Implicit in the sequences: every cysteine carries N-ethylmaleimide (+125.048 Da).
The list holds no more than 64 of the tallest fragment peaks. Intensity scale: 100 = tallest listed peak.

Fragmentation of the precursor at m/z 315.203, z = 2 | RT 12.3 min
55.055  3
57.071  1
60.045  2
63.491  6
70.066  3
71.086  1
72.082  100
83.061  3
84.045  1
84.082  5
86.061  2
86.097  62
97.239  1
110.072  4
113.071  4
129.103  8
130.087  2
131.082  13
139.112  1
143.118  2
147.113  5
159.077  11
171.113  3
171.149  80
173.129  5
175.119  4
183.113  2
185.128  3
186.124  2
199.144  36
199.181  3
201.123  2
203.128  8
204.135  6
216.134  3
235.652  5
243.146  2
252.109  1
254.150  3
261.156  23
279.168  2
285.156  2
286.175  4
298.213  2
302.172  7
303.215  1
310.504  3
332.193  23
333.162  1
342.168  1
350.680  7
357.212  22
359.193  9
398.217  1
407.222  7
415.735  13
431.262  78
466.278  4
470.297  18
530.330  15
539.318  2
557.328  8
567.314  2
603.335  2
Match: VVVAGGK (confidence 0.99)
Molecular formula: C28H52N8O8
Share of listed intensity explained: 60%
Bonds covered: 6 of 6
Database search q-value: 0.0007
From protein: T-complex protein 1 subunit theta (CCT8, Q7K3J0)
Observed mass: 628.391 Da
Residues whose order the peaks leave open: none
Marked peaks: imm(V) (72.082); imm(K-17) (84.082); y1-18 (129.103); y1-17 (130.087); int VA-28 (143.118); y1 (147.113); int VA (171.113); a2 (171.149); y2-18 (186.124); b2 (199.144); y2 (204.135); y5(2+) (216.134); y3-18 (243.146); y3 (261.156); int VAGG (285.156); b3 (298.213); y4 (332.193); y5 (431.262); y6 (530.330)

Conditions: Biological source: Drosophila melanogaster. Recorded for this sample: strain: S2R+; material: cells; silac mix: Hakai knockdown (heavy) vs lacZ control knockdown (light), forward. Peptides were generated by digestion with trypsin. These are HCD spectra acquired on Q Exactive Plus.